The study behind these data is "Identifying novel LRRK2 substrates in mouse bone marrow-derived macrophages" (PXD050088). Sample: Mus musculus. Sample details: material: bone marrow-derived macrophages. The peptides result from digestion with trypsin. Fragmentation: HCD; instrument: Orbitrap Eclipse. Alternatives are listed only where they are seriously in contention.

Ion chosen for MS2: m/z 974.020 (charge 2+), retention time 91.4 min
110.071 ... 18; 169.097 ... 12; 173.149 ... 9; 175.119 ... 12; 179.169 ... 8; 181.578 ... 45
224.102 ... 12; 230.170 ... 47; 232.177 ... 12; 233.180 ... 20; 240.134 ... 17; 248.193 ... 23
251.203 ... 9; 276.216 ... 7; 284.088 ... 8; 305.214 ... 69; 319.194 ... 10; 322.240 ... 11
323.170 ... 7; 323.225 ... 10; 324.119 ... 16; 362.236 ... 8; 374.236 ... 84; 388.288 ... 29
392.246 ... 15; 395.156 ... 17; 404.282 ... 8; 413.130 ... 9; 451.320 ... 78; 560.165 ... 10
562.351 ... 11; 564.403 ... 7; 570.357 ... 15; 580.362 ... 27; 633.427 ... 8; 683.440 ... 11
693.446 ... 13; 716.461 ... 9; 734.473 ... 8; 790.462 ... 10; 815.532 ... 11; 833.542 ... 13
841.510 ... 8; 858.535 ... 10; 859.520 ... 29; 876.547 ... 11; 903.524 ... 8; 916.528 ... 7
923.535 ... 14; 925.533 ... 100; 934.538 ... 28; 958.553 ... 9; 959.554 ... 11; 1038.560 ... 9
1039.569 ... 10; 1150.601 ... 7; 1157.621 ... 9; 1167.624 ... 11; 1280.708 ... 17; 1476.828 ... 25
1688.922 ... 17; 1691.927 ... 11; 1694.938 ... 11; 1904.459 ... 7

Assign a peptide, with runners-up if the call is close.
- (+304.21)-S(+79.97)PVLQDTEIEK(+304.21) (0.99)

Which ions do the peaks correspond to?
ion	m/z
intact tag	305.21
y1	451.32
y2-H2O	562.35
b3-H3PO4	570.36
y2	580.36
b4-H3PO4	683.44
y3	693.45
y5	923.54
y6	1038.56
y6 iso1	1039.57